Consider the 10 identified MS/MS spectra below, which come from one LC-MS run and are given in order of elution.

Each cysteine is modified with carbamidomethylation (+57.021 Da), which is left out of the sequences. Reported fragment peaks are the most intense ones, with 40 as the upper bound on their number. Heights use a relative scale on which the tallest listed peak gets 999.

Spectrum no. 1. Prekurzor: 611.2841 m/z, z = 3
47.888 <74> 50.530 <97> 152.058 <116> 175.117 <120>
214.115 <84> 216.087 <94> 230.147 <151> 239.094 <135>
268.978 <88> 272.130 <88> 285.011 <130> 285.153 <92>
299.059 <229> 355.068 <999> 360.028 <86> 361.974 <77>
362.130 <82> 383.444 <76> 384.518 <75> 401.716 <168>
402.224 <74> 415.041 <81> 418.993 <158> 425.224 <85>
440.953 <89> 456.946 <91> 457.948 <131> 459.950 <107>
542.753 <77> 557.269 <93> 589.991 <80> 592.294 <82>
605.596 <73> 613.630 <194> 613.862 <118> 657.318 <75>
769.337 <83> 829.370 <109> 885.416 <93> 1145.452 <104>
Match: RLEEEEEDDIDRQR 90%
PTMs: none
Elemental formula: C72H118N24O32
Monoisotopic mass: 1830.8344 Da
Bond coverage: 5 of 13
Protein: PWI domain-containing protein (CHLRE_08g375084v5, A0A2K3DHN1)
Order not shown by the fragments: R1-E5, E6-D8, I10-D11, R12-Q13
Assigned peaks: {"401.716": "y6(2+)", "230.147": "y3(2+)", "175.117": "y1", "829.370": "b13(2+)", "1145.452": "b9", "557.269": "y4-17", "769.337": "b6-17", "657.318": "b5"}

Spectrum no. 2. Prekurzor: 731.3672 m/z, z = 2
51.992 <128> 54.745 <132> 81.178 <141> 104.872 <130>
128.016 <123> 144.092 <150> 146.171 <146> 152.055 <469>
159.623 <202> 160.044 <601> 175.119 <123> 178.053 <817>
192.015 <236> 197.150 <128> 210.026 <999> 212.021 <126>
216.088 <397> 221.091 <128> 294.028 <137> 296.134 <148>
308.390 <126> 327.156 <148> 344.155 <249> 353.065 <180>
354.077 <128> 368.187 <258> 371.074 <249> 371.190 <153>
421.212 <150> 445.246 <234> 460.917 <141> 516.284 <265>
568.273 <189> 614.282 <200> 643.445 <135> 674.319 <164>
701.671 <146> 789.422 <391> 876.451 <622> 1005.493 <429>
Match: ASGAGLESSSVAAGAAR 90%
PTMs: none
Elemental formula: C58H100N20O24
Monoisotopic mass: 1460.7219 Da
Bond coverage: 7 of 16
Protein: DNA topoisomerase (CHLRE_10g442850v5, A0A2K3DAM3)
Order not shown by the fragments: A1-G5, S9-V11, A13-A16
Assigned peaks: {"876.451": "y10", "1005.493": "y11", "789.422": "y9", "516.284": "y6", "344.155": "b5", "445.246": "y5", "568.273": "b7-18", "371.190": "internal AGLE", "175.119": "y1"}

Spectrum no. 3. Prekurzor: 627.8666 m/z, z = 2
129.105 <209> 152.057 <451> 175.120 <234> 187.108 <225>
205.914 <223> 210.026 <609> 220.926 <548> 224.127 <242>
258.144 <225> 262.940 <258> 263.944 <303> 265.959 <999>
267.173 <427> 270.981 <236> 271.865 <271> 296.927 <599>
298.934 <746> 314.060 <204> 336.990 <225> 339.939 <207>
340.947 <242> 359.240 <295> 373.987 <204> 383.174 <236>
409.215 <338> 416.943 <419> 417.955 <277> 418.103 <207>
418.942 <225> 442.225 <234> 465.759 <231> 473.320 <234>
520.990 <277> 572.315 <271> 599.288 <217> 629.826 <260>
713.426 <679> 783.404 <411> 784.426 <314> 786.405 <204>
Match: IRQQAADLIAR 90%
PTMs: none
Elemental formula: C53H95N19O16
Monoisotopic mass: 1253.7204 Da
Bond coverage: 3 of 10
Protein: Uncharacterized protein (CHLRE_12g494100v5, A0A2K3D1T9)
Order not shown by the fragments: I1-D7, I9-A10
Assigned peaks: {"783.404": "b7", "359.240": "y3", "175.120": "y1"}

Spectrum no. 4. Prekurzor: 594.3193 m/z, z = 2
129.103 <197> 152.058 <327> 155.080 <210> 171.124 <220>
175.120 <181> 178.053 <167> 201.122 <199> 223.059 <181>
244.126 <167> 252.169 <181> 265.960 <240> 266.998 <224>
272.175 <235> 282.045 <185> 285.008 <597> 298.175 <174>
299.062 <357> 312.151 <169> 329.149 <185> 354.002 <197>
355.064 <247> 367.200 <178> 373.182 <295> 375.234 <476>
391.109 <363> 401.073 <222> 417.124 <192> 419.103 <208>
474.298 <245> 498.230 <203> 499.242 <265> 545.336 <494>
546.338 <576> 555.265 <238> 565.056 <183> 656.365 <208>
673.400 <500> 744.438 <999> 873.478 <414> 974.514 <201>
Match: AAATEAQAVLSR 99%
PTMs: none
Elemental formula: C49H86N16O18
Monoisotopic mass: 1186.6306 Da
Bond coverage: 8 of 11
Protein: Uncharacterized protein (CHLRE_06g270600v5, A0A2K3DNA3)
Order not shown by the fragments: L10-S11
Assigned peaks: {"744.438": "y7", "673.400": "y6", "545.336": "y5", "375.234": "y3", "873.478": "y8", "474.298": "y4", "656.365": "y6-17", "974.514": "y9", "175.120": "y1", "244.126": "internal AAT"}

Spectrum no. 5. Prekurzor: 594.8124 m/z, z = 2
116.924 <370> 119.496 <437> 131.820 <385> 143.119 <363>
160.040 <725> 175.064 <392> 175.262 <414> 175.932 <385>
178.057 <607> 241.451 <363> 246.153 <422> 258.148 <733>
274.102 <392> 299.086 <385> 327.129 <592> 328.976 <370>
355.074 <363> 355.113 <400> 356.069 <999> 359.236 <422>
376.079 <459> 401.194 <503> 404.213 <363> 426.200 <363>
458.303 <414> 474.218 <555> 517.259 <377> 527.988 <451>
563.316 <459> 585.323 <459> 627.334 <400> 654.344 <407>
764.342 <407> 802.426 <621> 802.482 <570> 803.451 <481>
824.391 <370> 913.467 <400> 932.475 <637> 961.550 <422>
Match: SGLESQEVLAR 99%
PTMs: none
Elemental formula: C49H85N15O19
Monoisotopic mass: 1187.6146 Da
Bond coverage: 6 of 10
Protein: Uncharacterized protein (CHLRE_14g633950v5, A0A2K3CYY1)
Order not shown by the fragments: S1-L3, Q6-E7, A10-R11
Assigned peaks: {"258.148": "b3", "802.426": "y7", "474.218": "b5", "246.153": "y2", "359.236": "y3", "458.303": "y4", "913.467": "y8-18"}

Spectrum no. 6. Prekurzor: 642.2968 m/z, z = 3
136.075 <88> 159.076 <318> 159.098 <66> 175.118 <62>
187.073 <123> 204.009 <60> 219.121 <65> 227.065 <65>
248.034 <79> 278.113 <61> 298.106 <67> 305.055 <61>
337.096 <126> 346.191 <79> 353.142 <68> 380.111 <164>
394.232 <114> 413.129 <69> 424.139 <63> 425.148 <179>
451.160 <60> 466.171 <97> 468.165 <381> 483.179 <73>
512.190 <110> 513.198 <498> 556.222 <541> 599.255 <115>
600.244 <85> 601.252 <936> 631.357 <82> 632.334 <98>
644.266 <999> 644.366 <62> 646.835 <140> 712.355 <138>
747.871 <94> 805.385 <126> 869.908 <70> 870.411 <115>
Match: DAEDAMYNLDRSVVNGR 99%
PTMs: none
Elemental formula: C78H125N25O30S
Monoisotopic mass: 1923.8745 Da
Bond coverage: 8 of 16
Protein: Uncharacterized protein (CHLRE_13g586916v5, A8HUN2)
Order not shown by the fragments: D1-A2, Y7-D10, S12-G16
Assigned peaks: {"159.076": "a2", "646.835": "y11(2+)", "712.355": "y12(2+)", "805.385": "y14(2+)", "187.073": "b2", "870.411": "y15(2+) isotope", "394.232": "y7(2+)", "747.871": "y13(2+)", "136.075": "imm Y", "631.357": "y6", "869.908": "y15(2+)", "413.129": "b4-18", "298.106": "b3-18", "175.118": "y1"}

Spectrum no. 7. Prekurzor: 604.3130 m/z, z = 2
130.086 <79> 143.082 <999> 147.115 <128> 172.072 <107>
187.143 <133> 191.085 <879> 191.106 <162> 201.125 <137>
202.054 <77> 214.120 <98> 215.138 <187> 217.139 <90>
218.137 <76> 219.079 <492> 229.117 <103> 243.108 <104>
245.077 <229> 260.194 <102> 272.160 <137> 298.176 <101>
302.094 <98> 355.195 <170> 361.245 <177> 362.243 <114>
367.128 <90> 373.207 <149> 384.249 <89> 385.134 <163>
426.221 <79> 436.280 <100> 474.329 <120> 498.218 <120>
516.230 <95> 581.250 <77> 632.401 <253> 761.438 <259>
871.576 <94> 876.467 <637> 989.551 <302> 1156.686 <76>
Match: SMLDEGTLTLK 99%
PTMs: none
Elemental formula: C51H90N12O19S
Monoisotopic mass: 1206.6166 Da
Bond coverage: 8 of 10
Protein: DEK-C domain-containing protein (CHLRE_12g539750v5, A0A2K3D6Z9)
Order not shown by the fragments: S1-M2, G6-T7
Assigned peaks: {"191.085": "a2", "876.467": "y8", "219.079": "b2", "989.551": "y9", "761.438": "y7", "632.401": "y6", "245.077": "internal DE", "215.138": "internal TL", "361.245": "y3", "373.207": "internal GTLT", "201.125": "internal LD-28", "272.160": "internal GTL", "187.143": "internal TL-28", "147.115": "y1", "474.329": "y4", "229.117": "internal LD", "260.194": "y2", "130.086": "y1-17"}

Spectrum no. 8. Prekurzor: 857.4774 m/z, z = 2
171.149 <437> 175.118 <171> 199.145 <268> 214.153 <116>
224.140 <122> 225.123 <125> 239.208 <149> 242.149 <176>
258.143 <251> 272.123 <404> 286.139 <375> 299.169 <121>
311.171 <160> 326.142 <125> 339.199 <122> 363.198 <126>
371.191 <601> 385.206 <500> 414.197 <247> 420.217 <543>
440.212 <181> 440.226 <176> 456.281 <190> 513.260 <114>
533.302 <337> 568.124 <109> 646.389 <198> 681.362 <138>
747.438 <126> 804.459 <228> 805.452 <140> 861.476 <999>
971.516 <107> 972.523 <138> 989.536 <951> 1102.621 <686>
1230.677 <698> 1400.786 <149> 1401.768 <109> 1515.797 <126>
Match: VVDGIQLQGGTILGTSR 99%
PTMs: none
Elemental formula: C73H128N22O25
Monoisotopic mass: 1712.9421 Da
Bond coverage: 14 of 16
Protein: Phosphofructokinase domain-containing protein (CHLRE_12g553250v5, A8IYM0)
Order not shown by the fragments: T15-S16
Assigned peaks: {"861.476": "y9", "989.536": "y10", "1230.677": "y12", "1102.621": "y11", "371.191": "b4", "420.217": "y4", "385.206": "internal VDGI", "171.149": "a2", "272.123": "internal VDG", "286.139": "internal DGI", "533.302": "y5", "199.145": "b2", "414.197": "internal DGIQ", "804.459": "y8", "646.389": "y6", "242.149": "internal IQ", "175.118": "y1", "1400.786": "y14", "972.523": "y10-17", "363.198": "y3", "747.438": "y7", "1515.797": "y15", "299.169": "internal GIQ", "214.153": "internal IQ-28", "971.516": "y10-18"}

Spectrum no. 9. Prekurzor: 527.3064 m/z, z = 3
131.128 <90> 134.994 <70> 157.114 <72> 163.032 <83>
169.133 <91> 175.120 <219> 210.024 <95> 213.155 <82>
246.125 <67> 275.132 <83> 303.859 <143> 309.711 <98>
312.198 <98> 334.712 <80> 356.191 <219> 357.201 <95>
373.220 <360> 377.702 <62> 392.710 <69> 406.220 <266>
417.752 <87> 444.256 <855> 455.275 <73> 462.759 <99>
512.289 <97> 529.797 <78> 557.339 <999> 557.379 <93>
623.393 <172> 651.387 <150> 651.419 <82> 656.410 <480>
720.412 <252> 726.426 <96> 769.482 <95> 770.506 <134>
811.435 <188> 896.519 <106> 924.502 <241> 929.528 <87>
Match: GAGRLPVCIVLAPTR 99%
PTMs: only the fixed ones
Elemental formula: C69H122N22O18S
Monoisotopic mass: 1578.9028 Da
Bond coverage: 9 of 14
Protein: RNA helicase (CHLRE_02g118300v5, A8JGT1)
Order not shown by the fragments: G1-A2, G3-L5, P6-V7, P13-T14
Assigned peaks: {"557.339": "y5", "444.256": "y4", "656.410": "y6", "373.220": "y3", "406.220": "b8(2+)", "924.502": "b9", "175.120": "y1", "356.191": "y3-17", "811.435": "b8", "651.387": "b7", "896.519": "a9", "462.759": "b9(2+)", "512.289": "b10(2+)", "726.426": "y13(2+)", "769.482": "y7", "929.528": "y8", "455.275": "b5"}

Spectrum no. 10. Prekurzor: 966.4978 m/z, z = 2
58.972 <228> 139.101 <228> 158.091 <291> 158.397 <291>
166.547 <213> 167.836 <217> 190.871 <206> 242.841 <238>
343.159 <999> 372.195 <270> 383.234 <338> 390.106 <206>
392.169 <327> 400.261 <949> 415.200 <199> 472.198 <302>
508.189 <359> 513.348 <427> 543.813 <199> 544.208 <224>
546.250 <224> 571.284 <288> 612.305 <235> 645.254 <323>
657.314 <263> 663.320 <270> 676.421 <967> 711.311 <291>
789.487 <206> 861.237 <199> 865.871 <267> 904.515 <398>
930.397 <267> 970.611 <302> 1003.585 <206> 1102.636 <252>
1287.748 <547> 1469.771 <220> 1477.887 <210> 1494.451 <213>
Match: [Acetyl]-MINDEGQVVDLYIPRK 90%
PTMs: acetylation on the N-terminus
Elemental formula: C85H138N22O27S
Monoisotopic mass: 1930.9822 Da
Bond coverage: 8 of 15
Protein: 40S ribosomal protein S21 (CHLRE_03g203450v5, A8IXG3)
Order not shown by the fragments: M1-E5, G6-Q7, P14-K16
Assigned peaks: {"343.159": "internal IND", "676.421": "y5", "400.261": "y3", "1287.748": "y11", "513.348": "y4", "904.515": "y7", "383.234": "y3-17", "645.254": "b5", "472.198": "internal INDE", "1102.636": "y9", "789.487": "y6", "1003.585": "y8"}

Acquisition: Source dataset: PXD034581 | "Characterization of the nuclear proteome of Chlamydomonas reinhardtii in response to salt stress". Sample origin: Chlamydomonas reinhardtii. Experimental condition: strain: CC-503 cw92 mt+; material: cells; extract: nuclear proteins; medium: TAP medium; time: 24 h. Digestion enzyme: trypsin. Mass spectrometer used: maXis.